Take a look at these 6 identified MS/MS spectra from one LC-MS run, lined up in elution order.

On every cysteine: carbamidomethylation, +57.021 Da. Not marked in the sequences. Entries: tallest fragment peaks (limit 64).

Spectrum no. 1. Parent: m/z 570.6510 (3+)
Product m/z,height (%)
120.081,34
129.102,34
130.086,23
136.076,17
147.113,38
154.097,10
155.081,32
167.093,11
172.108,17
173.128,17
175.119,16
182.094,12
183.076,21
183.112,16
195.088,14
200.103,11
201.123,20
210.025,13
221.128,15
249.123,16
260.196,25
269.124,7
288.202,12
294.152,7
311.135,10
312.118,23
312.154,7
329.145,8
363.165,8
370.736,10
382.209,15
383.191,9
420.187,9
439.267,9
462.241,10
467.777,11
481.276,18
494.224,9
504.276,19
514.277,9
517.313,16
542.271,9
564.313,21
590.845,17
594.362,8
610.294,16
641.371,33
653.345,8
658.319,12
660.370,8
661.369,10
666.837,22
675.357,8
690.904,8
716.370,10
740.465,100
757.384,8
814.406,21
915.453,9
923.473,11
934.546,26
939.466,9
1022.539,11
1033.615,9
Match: QAEVTFVGHPGNLVIK selected as M+1
Confidence: probable
Also possible: none close
Molecular formula: C78H125N21O22 | Calculated monoisotopic mass: 1707.9308 Da | Share of listed intensity explained: 77% | Measured neutral mass: 1708.931 Da (M+1 peak) | Order not fixed by the main ion series: Q1-A2, P10-V14
Annotated peaks: 120.081 = Imm-F; 129.102 = y1-18; 130.086 = y1-17; 147.113 = y1; 155.081 = PG internal; 167.093 = GH-28 internal; 172.108 = a2; 173.128 = VT-28 internal; 182.094 = b2-18; 183.076 = b2-17; 183.112 = VT-18 internal; 195.088 = GH internal; 200.103 = b2; 201.123 = VT internal; 221.128 = TF-28 internal; 249.123 = TF internal; 260.196 = y2; 269.124 = PGN internal; 311.135 = b3-18; 312.118 = b3-17; 329.145 = b3; 370.736 = y7^2; 382.209 = PGNL internal; 439.267 = y8^2; 467.777 = y9^2; 481.276 = PGNLV internal; 517.313 = y10^2; 564.313 = precursor-18^3; 590.845 = y11^2; 594.362 = PGNLVI internal; 610.294 = b12-18^2; 641.371 = y12^2; 658.319 = b6-18; 666.837 = b13-18^2; 690.904 = y13^2; 716.370 = b14-18^2; 740.465 = y7; 757.384 = b7-18; 814.406 = b8-18; 934.546 = y9; 1033.615 = y10

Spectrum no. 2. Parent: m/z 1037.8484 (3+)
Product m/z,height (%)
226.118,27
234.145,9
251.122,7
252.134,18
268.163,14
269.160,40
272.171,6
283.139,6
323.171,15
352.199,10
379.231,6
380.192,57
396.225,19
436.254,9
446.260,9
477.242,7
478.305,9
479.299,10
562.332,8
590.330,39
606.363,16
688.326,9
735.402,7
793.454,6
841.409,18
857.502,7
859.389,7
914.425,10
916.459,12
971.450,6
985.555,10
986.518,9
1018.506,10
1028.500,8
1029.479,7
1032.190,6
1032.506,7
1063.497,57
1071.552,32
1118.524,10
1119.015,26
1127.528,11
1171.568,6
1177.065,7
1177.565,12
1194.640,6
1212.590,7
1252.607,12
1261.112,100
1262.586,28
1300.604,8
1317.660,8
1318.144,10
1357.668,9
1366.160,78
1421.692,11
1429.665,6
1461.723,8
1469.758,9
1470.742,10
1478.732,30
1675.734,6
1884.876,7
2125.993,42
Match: GPPQPLPAVQPSGPINMEETRPEGSYFSK selected as M+1
Confidence: probable
Also possible: none close
Molecular formula: C138H212N36O44S | Calculated monoisotopic mass: 3109.5179 Da | Share of listed intensity explained: 74% | Measured neutral mass: 3110.523 Da (M+1 peak) | Order not fixed by the main ion series: P11-S12, P14-M17, T20-R21, P22-E23, G24-F27, S28-K29
Annotated peaks: 226.118 = PQ internal; 234.145 = y2; 252.134 = b3; 268.163 = PAV internal; 323.171 = PPQ internal; 352.199 = a4; 379.231 = PLPA internal; 380.192 = b4; 396.225 = PAVQ internal; 436.254 = PQPL internal; 477.242 = b5; 478.305 = PLPAV internal; 562.332 = a6; 590.330 = b6; 606.363 = PLPAVQ internal; 688.326 = y6; 857.502 = b9; 914.425 = y8; 971.450 = y17^2; 985.555 = b10; 1018.506 = y28^3; 1063.497 = y19^2; 1118.524 = y20-18^2; 1119.015 = y20-17^2; 1127.528 = y20^2; 1171.568 = y10; 1177.065 = y21^2; 1177.565 = y21^2+i; 1212.590 = y22^2; 1252.607 = y23-17^2; 1261.112 = y23^2; 1300.604 = y11; 1317.660 = y24^2; 1357.668 = y25-17^2; 1366.160 = y25^2; 1421.692 = y26-17^2; 1429.665 = y12; 1478.732 = y27^2; 1884.876 = y16; 2125.993 = y19

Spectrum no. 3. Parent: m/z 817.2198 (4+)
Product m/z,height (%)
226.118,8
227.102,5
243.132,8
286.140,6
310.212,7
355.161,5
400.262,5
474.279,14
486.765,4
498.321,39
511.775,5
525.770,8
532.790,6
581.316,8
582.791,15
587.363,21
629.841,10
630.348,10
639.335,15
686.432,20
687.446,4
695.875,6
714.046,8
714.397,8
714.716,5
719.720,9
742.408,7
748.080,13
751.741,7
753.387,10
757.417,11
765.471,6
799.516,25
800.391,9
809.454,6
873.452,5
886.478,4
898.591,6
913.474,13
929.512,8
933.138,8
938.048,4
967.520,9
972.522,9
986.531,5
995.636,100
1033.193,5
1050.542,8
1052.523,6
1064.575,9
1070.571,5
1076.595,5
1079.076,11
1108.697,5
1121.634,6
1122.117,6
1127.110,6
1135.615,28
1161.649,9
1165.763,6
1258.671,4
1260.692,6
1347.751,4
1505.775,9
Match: IEASRNELHNLLDKPQLQGIPVLVLGNKR selected as M+1
Confidence: probable
Also possible: none close
Molecular formula: C144H246N44O42 | Calculated monoisotopic mass: 3263.8466 Da | Share of listed intensity explained: 63% | Measured neutral mass: 3264.850 Da (M+1 peak) | Order not fixed by the main ion series: I1-E2, A3-E7, K14-L17, Q18-G19, G26-R29
Annotated peaks: 226.118 = PQ internal; 243.132 = b2; 310.212 = IPV internal; 400.262 = y7^2; 474.279 = y4; 498.321 = y9^2; 525.770 = b9^2; 582.791 = b10^2; 587.363 = y5; 639.335 = b11^2; 686.432 = y6; 695.875 = b12^2; 719.720 = b19^3; 753.387 = b13^2; 757.417 = b20^3; 799.516 = y7; 800.391 = b7; 898.591 = y8; 913.474 = b8; 986.531 = b17^2; 995.636 = y9; 1050.542 = b9; 1070.571 = b19-17^2; 1079.076 = b19^2; 1127.110 = b20-17^2; 1135.615 = b20^2; 1505.775 = b13

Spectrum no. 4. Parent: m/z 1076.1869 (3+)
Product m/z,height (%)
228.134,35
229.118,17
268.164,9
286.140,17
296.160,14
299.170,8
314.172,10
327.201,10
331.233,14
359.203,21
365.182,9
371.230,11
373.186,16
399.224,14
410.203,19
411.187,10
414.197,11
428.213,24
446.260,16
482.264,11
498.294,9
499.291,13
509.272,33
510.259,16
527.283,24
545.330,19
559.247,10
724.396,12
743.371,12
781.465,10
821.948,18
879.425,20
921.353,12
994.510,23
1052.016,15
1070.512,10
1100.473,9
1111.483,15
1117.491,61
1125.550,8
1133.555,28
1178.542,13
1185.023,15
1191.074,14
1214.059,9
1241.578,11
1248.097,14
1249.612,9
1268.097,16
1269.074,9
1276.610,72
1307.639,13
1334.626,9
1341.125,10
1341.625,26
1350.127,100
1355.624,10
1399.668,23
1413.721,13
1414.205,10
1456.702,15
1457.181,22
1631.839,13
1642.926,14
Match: EALNVFGNDYDTEDGTGVRDYIHVVDLAK selected as M+1
Confidence: probable
Also possible: none close
Molecular formula: C141H213N37O50 | Calculated monoisotopic mass: 3224.5262 Da | Share of listed intensity explained: 61% | Measured neutral mass: 3225.539 Da (M+1 peak) | Order not fixed by the main ion series: E1-L3, T12-D14, G15-I22, H23-V24, L27-K29
Annotated peaks: 228.134 = LN internal; 229.118 = DL internal; 296.160 = b3-18; 299.170 = ALN internal; 314.172 = b3; 327.201 = LNV internal; 331.233 = y3; 399.224 = VDLA internal; 410.203 = b4-18; 411.187 = b4-17; 428.213 = b4; 446.260 = y4; 499.291 = a5; 509.272 = b5-18; 510.259 = b5-17; 527.283 = b5; 545.330 = y5; 781.465 = y7; 821.948 = y15^2; 994.510 = y18^2; 1052.016 = y19^2; 1133.555 = y20^2; 1191.074 = y21^2; 1214.059 = b22-18^2; 1248.097 = y22^2; 1268.097 = y23-17^2; 1276.610 = y23^2; 1341.125 = b24^2; 1341.625 = y24-17^2; 1350.127 = y24^2; 1399.668 = y25^2; 1456.702 = y26^2

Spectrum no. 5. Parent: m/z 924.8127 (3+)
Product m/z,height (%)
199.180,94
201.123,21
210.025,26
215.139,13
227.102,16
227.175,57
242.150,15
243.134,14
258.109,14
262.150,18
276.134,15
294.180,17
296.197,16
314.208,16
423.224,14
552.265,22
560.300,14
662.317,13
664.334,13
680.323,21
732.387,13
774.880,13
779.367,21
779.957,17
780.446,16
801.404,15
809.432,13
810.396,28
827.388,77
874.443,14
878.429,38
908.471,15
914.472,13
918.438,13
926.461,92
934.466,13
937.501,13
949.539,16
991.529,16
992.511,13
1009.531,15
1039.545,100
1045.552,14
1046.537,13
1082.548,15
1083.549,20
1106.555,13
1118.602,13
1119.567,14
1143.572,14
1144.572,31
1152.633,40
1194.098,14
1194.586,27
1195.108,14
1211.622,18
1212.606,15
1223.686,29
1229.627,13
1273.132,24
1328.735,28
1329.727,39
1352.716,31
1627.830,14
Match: LLSATGESEKQFQEAIIVFQEEFK selected as M+1
Confidence: probable
Also possible: none close
Molecular formula: C126H195N29O41 | Calculated monoisotopic mass: 2770.4065 Da | Share of listed intensity explained: 61% | Measured neutral mass: 2771.416 Da (M+1 peak) | Order not fixed by the main ion series: G6-Q11, F12-Q13, F23-K24
Annotated peaks: 199.180 = a2; 201.123 = LS internal; 227.175 = b2; 258.109 = QE internal; 276.134 = QF internal; 294.180 = y2; 296.197 = b3-18; 314.208 = b3; 423.224 = y3; 552.265 = y4; 662.317 = y5-18; 680.323 = y5; 732.387 = y12-17^2; 774.880 = b14^2; 801.404 = b15-18^2; 810.396 = b15^2; 827.388 = y6; 914.472 = b17-18^2; 926.461 = y7; 1039.545 = y8; 1046.537 = b19^2; 1106.555 = y18-17^2; 1143.572 = y19^2; 1144.572 = b11; 1152.633 = y9; 1194.098 = y20^2; 1223.686 = y10; 1229.627 = y21^2; 1273.132 = y22^2; 1352.716 = y11; 1627.830 = y13

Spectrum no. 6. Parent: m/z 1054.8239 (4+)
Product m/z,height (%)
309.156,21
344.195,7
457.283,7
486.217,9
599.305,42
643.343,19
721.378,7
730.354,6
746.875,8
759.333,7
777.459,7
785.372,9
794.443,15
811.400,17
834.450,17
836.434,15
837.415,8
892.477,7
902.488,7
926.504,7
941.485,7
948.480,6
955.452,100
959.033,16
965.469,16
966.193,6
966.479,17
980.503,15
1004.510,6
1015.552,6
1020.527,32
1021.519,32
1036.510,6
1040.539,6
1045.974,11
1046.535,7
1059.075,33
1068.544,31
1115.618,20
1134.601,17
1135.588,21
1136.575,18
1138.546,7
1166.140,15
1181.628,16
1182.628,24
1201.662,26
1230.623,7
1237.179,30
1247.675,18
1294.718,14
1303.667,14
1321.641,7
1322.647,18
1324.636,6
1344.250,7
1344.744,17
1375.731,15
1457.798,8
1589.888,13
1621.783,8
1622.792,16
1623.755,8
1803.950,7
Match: VMFPVFLGEPVSPQTLAATLAELDVTLQLLEDKFLQNK selected as M+1
Confidence: probable
Also possible: none close
Molecular formula: C195H312N44O57S | Calculated monoisotopic mass: 4214.2589 Da | Share of listed intensity explained: 40% | Measured neutral mass: 4215.266 Da (M+1 peak) | Order not fixed by the main ion series: V1-F6, G8-E9, P10-S12, P13-Q14, T15-L16, A21-E22, D24-V25, T26-L27, K33-K38
Annotated peaks: 344.195 = FPV internal; 643.343 = PVFLGE internal; 721.378 = b6; 777.459 = y6; 834.450 = b7; 892.477 = y7; 902.488 = y15^2; 959.033 = y16^2; 1004.510 = y8-17; 1020.527 = b9; 1021.519 = y8; 1059.075 = y18^2; 1115.618 = y19^2; 1134.601 = y9; 1166.140 = y20^2; 1201.662 = y21^2; 1237.179 = y22^2; 1247.675 = y10; 1303.667 = b12; 1344.250 = y24^2; 1344.744 = y24^2+i; 1375.731 = y11; 1589.888 = y13; 1803.950 = y15

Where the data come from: This one is from Homo sapiens. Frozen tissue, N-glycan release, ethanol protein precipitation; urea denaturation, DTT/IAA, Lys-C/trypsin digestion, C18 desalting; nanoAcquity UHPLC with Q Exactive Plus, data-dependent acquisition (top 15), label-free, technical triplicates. Sample conditions: material: lung tissue; clinical group: lung adenocarcinoma tumor; method: nanoLC-MS/MS, Q Exactive Plus, data-dependent, label-free. Digestion of the proteins employed trypsin. Method used for fragmentation: HCD.